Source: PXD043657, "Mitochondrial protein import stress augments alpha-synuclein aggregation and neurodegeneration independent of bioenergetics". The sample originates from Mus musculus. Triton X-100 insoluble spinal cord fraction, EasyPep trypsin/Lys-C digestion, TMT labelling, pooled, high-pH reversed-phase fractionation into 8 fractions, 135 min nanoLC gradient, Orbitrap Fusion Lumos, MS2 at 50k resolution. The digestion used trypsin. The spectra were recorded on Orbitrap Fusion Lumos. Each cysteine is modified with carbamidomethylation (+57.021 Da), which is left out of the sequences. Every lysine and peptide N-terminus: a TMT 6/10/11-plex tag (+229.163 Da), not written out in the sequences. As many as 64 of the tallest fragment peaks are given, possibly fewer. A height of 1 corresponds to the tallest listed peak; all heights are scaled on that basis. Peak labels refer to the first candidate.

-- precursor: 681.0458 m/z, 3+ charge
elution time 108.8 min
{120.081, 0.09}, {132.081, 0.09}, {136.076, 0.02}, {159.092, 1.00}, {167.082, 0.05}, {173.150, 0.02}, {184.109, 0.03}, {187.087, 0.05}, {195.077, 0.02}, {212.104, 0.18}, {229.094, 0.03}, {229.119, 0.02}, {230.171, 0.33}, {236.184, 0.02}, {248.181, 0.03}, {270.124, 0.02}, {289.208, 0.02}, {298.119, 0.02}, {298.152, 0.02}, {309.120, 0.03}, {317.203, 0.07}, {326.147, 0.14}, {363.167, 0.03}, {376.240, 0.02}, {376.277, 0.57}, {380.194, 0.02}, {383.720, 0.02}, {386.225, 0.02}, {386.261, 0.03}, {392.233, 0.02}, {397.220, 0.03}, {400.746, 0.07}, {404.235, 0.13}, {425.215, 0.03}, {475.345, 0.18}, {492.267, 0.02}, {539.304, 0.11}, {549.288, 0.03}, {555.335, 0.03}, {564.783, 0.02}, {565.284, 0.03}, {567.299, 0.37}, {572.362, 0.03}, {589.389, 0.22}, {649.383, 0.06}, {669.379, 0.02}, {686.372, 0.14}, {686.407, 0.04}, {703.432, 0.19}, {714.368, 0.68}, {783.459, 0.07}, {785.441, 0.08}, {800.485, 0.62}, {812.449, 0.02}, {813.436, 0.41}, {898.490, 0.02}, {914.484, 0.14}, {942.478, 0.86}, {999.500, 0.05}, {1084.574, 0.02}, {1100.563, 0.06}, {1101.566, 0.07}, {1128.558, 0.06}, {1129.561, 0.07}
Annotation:
* 376.277 = y1
* 475.345 = y2
* 589.389 = y3
* 703.432 = y4
* 800.485 = y5
* 400.746 = y5^2+
* 317.203 = b1
* 404.235 = b2
* 567.299 = b3
* 714.368 = b4
* 813.436 = b5
* 942.478 = b6
* 1128.558 = b7
* 572.362 = y3-NH3
* 686.407 = y4-NH3
* 783.459 = y5-NH3
* 392.233 = y5-NH3^2+
* 386.225 = b2-H2O
* 549.288 = b3-H2O
* 289.208 = a1
* 376.240 = a2
* 539.304 = a3
* 686.372 = a4
* 785.441 = a5
* 914.484 = a6
* 1100.563 = a7
* 184.109 = int(PN-CO)
* 212.104 = int(PN)
* 229.094 = int(NN)
* 229.119 = int(VE)
* 326.147 = int(PNN)
* 425.215 = int(PNNV)
* 120.081 = F immonium
* 136.076 = Y immonium
* 159.092 = W immonium
* 230.171 = cleaved tag
* 1101.566 = a7 isotope
* 1129.561 = b7 isotope
Top hit: SSYFVEWIPNNVK - near certain
Calculated monoisotopic mass: 2040.1086 Da; Error: +3.4 ppm; Matched intensity: 90%; Precursor neutral mass: 2040.116 Da; Cleavage: one end was not made by the enzyme; Residues the ladder does not order: none